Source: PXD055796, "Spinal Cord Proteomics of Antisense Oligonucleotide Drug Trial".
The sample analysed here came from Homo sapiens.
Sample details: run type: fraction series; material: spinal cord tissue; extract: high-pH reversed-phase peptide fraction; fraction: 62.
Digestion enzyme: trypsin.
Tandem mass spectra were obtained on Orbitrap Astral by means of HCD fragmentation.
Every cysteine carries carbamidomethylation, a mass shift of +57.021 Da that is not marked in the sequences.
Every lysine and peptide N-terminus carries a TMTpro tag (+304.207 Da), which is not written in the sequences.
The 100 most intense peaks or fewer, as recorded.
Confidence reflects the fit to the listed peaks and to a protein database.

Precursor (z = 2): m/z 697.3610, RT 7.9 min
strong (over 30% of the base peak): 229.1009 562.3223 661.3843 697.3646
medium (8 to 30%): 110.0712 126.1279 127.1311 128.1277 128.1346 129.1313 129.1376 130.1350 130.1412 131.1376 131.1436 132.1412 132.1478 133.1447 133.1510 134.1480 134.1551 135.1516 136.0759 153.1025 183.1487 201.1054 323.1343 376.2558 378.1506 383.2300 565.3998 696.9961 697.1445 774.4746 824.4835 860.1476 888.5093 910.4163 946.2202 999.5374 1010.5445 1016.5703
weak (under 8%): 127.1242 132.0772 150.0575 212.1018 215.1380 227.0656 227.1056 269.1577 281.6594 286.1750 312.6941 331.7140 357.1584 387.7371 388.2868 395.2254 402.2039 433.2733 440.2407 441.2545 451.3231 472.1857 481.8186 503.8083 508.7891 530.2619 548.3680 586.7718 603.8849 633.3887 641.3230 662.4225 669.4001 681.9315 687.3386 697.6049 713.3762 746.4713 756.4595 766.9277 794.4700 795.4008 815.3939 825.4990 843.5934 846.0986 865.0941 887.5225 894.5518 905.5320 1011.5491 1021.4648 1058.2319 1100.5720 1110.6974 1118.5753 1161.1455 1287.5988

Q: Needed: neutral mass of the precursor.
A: (m/z − 1.00728) × 2 = 1392.707 Da.

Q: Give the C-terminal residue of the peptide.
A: Methionine, symbol M.

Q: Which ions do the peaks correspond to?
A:
  697.3646 parent^2
  661.3843 b4
  562.3223 b3
  134.1551 reporter
  127.1311 reporter
  378.1506 y3
  129.1313 reporter
  128.1277 reporter
  1016.5703 b7
  132.1412 reporter
  130.1350 reporter
  129.1376 reporter
  132.1478 reporter
  130.1412 reporter
  135.1516 reporter
  376.2558 b1
  134.1480 reporter
  133.1447 reporter
  133.1510 reporter
  888.5093 b6
  774.4746 b5
  999.5374 b7-NH3
  128.1346 reporter
  126.1279 reporter
  131.1376 reporter
  131.1436 reporter
  633.3887 a4
  433.2733 b2
  127.1242 reporter
  150.0575 y1
  357.1584 int. QPM
  756.4595 b5-H2O
  815.3939 y7-NH3
  746.4713 a5

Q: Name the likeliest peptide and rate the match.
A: AGEVINQPMM (99%)

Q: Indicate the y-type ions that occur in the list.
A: y1 and y3.

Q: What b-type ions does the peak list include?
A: b1, b2, b3, b4, b5, b6 and b7.

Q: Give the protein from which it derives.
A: Vinculin (VCL, P18206), residues 890 to 899.

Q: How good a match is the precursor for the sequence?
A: Expected m/z 697.3606; deviation +0.6 ppm.